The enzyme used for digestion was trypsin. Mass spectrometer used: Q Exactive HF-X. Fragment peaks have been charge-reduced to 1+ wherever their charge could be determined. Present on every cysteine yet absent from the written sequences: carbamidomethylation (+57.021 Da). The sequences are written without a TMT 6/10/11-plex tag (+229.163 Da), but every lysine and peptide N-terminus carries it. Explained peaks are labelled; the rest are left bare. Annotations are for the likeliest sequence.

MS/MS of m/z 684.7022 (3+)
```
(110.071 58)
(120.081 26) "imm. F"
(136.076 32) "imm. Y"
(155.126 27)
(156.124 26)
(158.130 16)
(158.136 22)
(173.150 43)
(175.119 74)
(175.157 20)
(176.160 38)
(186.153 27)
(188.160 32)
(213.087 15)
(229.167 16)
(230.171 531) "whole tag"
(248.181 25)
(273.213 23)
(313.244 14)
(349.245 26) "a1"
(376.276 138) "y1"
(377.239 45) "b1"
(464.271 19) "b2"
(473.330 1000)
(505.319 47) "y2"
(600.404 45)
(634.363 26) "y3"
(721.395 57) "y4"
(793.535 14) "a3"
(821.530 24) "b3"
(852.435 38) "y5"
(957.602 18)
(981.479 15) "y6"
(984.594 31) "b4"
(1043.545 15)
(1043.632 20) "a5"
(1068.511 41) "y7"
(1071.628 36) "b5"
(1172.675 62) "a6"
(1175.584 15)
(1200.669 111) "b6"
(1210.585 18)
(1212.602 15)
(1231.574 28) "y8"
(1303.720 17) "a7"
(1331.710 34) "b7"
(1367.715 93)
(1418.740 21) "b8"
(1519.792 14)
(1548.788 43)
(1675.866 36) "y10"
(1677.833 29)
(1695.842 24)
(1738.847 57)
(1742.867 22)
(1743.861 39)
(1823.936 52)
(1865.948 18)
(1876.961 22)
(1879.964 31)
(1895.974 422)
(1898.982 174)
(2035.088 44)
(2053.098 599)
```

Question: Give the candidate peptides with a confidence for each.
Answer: FSKYSEMSEEK
Est. probability: 99%

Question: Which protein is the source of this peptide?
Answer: U2 snRNP-associated SURP motif-containing protein (U2SURP, O15042), residues 830 to 840.